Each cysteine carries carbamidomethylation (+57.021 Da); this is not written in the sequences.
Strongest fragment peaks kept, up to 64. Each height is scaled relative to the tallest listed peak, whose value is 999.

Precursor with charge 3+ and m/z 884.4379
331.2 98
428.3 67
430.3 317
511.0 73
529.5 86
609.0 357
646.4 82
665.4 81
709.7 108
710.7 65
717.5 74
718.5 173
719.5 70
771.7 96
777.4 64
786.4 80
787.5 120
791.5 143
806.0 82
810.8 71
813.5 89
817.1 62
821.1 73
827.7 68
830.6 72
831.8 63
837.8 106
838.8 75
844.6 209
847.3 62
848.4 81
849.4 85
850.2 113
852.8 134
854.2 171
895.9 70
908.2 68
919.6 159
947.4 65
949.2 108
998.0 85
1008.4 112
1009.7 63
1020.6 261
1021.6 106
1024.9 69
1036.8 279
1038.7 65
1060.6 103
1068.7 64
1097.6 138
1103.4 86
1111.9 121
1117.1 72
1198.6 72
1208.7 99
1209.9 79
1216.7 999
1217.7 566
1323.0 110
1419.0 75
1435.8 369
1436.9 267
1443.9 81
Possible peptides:
#1 DKLSDSAYQSINIPVTQDM(ox)VPSAR, probability 90%
Modifications: oxidation on M19 | Elemental formula: C112H183N31O41S | Monoisotopic mass: 2650.2908 Da | Precursor error: +0.4 ppm | Share of listed intensity explained: 56% | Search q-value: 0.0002 | Measured neutral mass: 2650.292 Da | Order not fixed by the main ion series: D1-S6, Y8-Q9, S10-I11, P14-V15, D18-M19, P21-R24
Labelled peaks:
331.2 98 ?
428.3 67 ?
430.3 317 y4
511.0 73 y9++
529.5 86 y5
609.0 357 y11++
646.4 82 b6
665.4 81 y12++
709.7 108 b13-H2O++
710.7 65 ?
717.5 74 b7
718.5 173 b13++
719.5 70 ?
771.7 96 ?
777.4 64 ?
786.4 80 ?
787.5 120 ?
791.5 143 y7
806.0 82 ?
810.8 71 ?
813.5 89 y15-H2O++
817.1 62 ?
821.1 73 ?
827.7 68 ?
830.6 72 ?
831.8 63 ?
837.8 106 ?
838.8 75 ?
844.6 209 ?
847.3 62 ?
848.4 81 ?
849.4 85 ?
850.2 113 ?
852.8 134 ?
854.2 171 ?
895.9 70 ?
908.2 68 ?
919.6 159 y8
947.4 65 ?
949.2 108 ?
998.0 85 ?
1008.4 112 b9
1009.7 63 ?
1020.6 261 y9
1021.6 106 y9 isotope
1024.9 69 ?
1036.8 279 ?
1038.7 65 ?
1060.6 103 ?
1068.7 64 ?
1097.6 138 ?
1103.4 86 ?
1111.9 121 b20++
1117.1 72 ?
1198.6 72 y11-H2O
1208.7 99 b11
1209.9 79 ?
1216.7 999 y11
1217.7 566 y11 isotope
1323.0 110 ?
1419.0 75 ?
1435.8 369 b13
1436.9 267 b13 isotope
1443.9 81 y13

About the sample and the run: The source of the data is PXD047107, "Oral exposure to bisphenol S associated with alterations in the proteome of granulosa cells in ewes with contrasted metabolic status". Source species: Ovis aries. The study examines how chronic oral bisphenol S exposure (0 or 50 µg/kg/day) affects the granulosa cell proteome of ewes on restricted or well-fed diets, in a 2x2 design with 4 pooled biological replicates per group. Experimental condition: strain: Ile-de-France; material: granulosa cells from preovulatory follicles; fraction: gel band 1. Digestion enzyme: trypsin. Measured on LTQ Orbitrap Velos. Fragment masses are of low resolution, good to about 0.5 m/z.